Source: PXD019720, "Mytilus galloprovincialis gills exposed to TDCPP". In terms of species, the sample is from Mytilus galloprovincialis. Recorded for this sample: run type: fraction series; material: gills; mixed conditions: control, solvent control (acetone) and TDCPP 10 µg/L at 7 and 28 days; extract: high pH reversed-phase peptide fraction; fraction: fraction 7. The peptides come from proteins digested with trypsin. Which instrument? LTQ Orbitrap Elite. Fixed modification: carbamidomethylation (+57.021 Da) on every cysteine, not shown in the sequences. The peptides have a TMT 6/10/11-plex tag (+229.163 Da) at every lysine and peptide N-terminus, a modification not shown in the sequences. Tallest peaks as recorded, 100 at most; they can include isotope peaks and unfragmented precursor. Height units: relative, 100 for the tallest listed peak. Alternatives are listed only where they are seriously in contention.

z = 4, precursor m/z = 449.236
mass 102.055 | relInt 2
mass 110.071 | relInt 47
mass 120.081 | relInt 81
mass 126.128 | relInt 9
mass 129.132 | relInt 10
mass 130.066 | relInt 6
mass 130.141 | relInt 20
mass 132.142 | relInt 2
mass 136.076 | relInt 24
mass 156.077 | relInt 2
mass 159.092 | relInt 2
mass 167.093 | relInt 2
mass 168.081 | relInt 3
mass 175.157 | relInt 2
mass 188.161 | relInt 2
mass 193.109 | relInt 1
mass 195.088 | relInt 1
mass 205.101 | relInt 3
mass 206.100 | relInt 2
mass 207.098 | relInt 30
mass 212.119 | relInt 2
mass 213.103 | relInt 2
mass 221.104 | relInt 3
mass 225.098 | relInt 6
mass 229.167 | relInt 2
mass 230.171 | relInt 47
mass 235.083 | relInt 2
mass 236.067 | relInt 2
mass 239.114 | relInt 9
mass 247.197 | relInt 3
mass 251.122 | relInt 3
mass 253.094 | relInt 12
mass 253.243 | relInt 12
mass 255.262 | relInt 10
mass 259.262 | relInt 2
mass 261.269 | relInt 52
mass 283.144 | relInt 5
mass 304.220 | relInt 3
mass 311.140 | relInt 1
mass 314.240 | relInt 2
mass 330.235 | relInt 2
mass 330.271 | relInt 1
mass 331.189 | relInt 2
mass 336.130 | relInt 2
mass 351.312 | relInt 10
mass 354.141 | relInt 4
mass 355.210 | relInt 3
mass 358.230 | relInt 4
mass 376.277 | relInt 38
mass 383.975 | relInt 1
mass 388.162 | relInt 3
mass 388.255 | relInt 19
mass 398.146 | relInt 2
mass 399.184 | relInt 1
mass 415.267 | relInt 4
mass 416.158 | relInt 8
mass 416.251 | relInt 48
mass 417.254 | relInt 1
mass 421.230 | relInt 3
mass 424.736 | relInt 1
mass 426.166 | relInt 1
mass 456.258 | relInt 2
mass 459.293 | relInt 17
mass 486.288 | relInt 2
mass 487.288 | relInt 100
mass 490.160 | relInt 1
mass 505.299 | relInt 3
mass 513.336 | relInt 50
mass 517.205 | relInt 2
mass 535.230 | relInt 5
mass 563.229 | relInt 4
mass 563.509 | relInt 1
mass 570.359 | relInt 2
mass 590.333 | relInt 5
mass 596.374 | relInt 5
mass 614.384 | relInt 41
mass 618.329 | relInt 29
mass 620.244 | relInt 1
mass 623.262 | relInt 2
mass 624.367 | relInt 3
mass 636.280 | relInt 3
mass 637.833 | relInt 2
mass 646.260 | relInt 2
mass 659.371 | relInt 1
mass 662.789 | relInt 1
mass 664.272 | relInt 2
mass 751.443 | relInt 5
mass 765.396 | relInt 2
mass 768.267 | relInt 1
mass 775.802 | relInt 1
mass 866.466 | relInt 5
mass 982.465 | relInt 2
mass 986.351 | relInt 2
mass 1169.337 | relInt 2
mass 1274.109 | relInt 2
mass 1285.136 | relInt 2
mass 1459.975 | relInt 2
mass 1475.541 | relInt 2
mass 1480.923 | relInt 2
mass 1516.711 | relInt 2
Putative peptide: WAMFYDHTHK
Assignment confidence: confident, 99%
Modifications: only the fixed ones
Molecular formula: C79[13C]8H122N18[15N]2O19S
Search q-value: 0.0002
Protein match: Uncharacterized protein (MGAL_10B081295, A0A8B6ET74)
Protein positions: 109-118
Observed mass: 1792.915 Da
Peak assignments: 110.07 -> H immonium | 120.08 -> F immonium | 126.13 -> reporter ion | 129.13 -> reporter ion | 130.14 -> reporter ion | 136.08 -> Y immonium | 159.09 -> W immonium | 221.10 -> internal HT-H2O | 225.10 -> internal DH-CO | 230.17 -> cleaved tag | 239.11 -> internal HT | 253.09 -> internal DH | 283.14 -> internal FY-CO | 311.14 -> internal FY | 336.13 -> internal DHT-H2O | 354.14 -> internal DHT | 376.28 -> y1+ | 388.26 -> a1+ | 416.16 -> internal YDH | 416.25 -> b1+ | 417.25 -> b1+ isotope | 424.74 -> y5-H2O++ | 426.17 -> internal FYD | 459.29 -> a2+ | 487.29 -> b2+ | 513.34 -> y2+ | 517.21 -> internal YDHT | 563.23 -> internal FYDH | 590.33 -> a3+ | 596.37 -> y3-H2O+ | 614.38 -> y3+ | 618.33 -> b3+ | 751.44 -> y4+ | 765.40 -> b4+ | 866.47 -> y5+